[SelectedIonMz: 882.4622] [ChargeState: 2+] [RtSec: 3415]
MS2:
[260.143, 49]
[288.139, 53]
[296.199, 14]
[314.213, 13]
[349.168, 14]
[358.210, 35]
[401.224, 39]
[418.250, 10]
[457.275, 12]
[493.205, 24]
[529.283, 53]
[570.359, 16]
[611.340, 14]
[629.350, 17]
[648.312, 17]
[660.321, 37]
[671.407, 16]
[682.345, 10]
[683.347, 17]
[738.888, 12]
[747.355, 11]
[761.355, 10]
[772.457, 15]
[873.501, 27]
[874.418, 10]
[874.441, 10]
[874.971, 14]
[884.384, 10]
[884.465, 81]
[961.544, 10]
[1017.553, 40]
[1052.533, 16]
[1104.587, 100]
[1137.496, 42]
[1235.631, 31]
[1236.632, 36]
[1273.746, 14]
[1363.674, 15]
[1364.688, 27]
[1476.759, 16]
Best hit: C[Propionamide]IIQMSGSTTTIVNPK 99%
Explained intensity: 62% | Backbone bonds with an ion: 11 of 15 | Species: Homo sapiens | Neutral mass: 1762.910 Da | Residues whose order the peaks leave open: C1-I2, G7-S8, N14-K16
Marked peaks: 1104.587 is y11; 529.283 is b4; 288.139 is b2; 260.143 is a2; 1017.553 is y10; 401.224 is b3; 660.321 is b5; 1236.632 is y12 iso1; 358.210 is y3; 1235.631 is y12; 873.501 is y8; 671.407 is y6; 1476.759 is y14; 570.359 is y5; 772.457 is y7; 1363.674 is y13; 738.888 is y14++; 457.275 is y4; 747.355 is b6; 682.345 is y13++

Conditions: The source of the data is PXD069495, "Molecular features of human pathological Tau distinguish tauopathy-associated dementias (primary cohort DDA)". Sample source (organism): Homo sapiens. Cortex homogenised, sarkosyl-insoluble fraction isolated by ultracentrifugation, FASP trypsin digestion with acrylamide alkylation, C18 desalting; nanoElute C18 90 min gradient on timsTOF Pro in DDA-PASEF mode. Experimental condition: material: cerebral cortex; clinical group: chronic traumatic encephalopathy; extract: sarkosyl-insoluble fraction. Cleaved with trypsin. Note that the instrument was timsTOF Pro.